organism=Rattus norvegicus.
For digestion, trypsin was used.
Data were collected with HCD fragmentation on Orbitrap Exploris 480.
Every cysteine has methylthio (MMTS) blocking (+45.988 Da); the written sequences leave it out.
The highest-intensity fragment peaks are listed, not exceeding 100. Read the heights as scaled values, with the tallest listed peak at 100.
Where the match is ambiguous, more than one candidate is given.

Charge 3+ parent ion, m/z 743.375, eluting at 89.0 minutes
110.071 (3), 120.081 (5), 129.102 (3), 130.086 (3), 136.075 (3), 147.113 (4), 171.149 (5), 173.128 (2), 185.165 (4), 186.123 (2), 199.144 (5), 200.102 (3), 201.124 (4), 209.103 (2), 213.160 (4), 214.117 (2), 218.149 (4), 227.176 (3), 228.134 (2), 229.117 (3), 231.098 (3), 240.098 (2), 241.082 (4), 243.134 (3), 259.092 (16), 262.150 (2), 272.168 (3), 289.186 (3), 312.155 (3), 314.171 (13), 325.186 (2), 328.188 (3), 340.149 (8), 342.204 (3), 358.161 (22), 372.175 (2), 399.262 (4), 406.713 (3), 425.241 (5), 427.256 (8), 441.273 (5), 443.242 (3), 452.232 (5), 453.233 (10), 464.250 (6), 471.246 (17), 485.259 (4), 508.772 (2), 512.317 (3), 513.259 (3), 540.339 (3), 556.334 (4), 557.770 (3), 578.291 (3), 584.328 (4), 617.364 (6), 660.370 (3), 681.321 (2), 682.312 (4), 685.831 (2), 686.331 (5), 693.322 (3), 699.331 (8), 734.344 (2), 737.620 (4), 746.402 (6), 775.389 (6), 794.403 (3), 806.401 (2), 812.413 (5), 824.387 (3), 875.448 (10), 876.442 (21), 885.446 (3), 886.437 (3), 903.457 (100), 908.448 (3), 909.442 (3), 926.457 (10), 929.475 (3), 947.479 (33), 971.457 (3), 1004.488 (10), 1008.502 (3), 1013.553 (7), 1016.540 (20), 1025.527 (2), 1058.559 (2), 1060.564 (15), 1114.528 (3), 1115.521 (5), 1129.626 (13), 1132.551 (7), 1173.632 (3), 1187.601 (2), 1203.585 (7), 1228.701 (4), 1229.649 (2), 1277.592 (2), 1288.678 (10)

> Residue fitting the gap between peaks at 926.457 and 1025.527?
The two peaks differ by 99.070; this matches valine (V), residue mass 99.068.

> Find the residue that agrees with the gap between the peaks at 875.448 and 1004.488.
Gap: 129.040 | Match: glutamate (E) | Residue mass: 129.043

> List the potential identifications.
QQLEEALNVAQEEEGSLAAAK
P(correct): 99%
Alternatives: none found

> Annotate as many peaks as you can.
y1 = 147.113, y2 = 218.149, y3 = 289.186, y7 = 617.364, y8 = 746.402, y9 = 875.448, y10 = 1004.488, y11 = 1132.551, y12 = 1203.585, b6 = 699.331, b7 = 812.413, b8 = 926.457, b9 = 1025.527, y1-H2O = 129.102, y1-NH3 = 130.086, y2-NH3 = 201.124, y11-H2O = 1114.528, y11-NH3 = 1115.521, y11-H2O++ = 557.770, b2-NH3 = 240.098, b6-H2O = 681.321, b7-H2O = 794.403, b8-H2O = 908.448, b9-NH3 = 1008.502
Probably mixed in: EEVLLPLDNPYGK, 2+, precursor 743.89. Ions: b2 = 259.092, b3 = 358.161, y4 = 464.250, b4 = 471.246, y5 = 578.291, b5 = 584.328, y6 = 693.322, y7 = 806.401, y8 = 903.457, y9 = 1016.540, y10 = 1129.626, y11 = 1228.701